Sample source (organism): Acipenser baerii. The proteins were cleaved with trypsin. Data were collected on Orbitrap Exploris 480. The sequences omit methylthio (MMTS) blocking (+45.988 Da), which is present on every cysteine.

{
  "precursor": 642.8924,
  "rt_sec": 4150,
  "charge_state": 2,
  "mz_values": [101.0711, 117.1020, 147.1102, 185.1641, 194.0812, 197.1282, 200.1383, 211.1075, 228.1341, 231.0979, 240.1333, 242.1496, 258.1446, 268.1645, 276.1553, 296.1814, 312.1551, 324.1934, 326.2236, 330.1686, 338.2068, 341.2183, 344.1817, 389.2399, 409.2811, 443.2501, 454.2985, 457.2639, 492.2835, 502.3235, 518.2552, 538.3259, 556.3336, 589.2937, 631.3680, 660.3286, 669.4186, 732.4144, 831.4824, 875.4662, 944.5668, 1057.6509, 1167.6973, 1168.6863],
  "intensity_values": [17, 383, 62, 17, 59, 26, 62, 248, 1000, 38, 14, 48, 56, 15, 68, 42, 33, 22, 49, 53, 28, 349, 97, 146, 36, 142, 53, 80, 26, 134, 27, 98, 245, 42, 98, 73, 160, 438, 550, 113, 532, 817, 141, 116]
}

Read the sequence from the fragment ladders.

The precursor's neutral mass is 1283.770 Da, given m/z 642.8924 and charge 2+.

The y series goes from the C-terminus, and its starting value is water plus a proton (19.018):
y1 147.1102: +128.0924 = K
y2 276.1553: +129.0451 = E
y3 389.2399: +113.0846 = L/I
y4 502.3235: +113.0836 = L/I
y5 631.3680: +129.0445 = E
y6 732.4144: +101.0464 = T
y7 831.4824: +99.0680 = V
y8 944.5668: +113.0844 = L/I
y9 1057.6509: +113.0841 = L/I
Subtract the last y ion from the whole peptide (MH+): 227.13 = a gap that could be A + R, or L/I + N, or Q + V

b ladder from the N-terminus, baseline proton = 1.007:
b2 228.1341: +227.1268 = a gap that could be A + R, or L/I + N, or Q + V
b3 341.2183: +113.0842 = L/I
b4 454.2985: +113.0802 = L/I

So far the sequence reads <227.1268>LLVTELLEK, with masses in place of the unread parts. I and L are not distinguished.

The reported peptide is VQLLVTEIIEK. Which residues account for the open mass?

VQ accounts for the 227.1268 gap (calc. 227.127).
Calculated mass 1283.770 Da; observed 1283.770 Da.

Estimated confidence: very high
Peak labels:
- 101.0711: imm. Q
- 147.1102: y1
- 200.1383: a2
- 211.1075: b2-NH3
- 228.1341: b2
- 231.0979: internal-TE
- 242.1496: internal-QL
- 258.1446: y2-H2O
- 276.1553: y2
- 312.1551: internal-VTE-H2O
- 324.1934: b3-NH3
- 330.1686: internal-VTE
- 341.2183: b3
- 344.1817: internal-TEI
- 389.2399: y3
- 443.2501: internal-LVTE
- 454.2985: b4
- 457.2639: internal-TEII
- 502.3235: y4
- 631.3680: y5
- 732.4144: y6
- 831.4824: y7
- 944.5668: y8
- 1057.6509: y9
- 1167.6973: y10-H2O
- 1168.6863: y10-NH3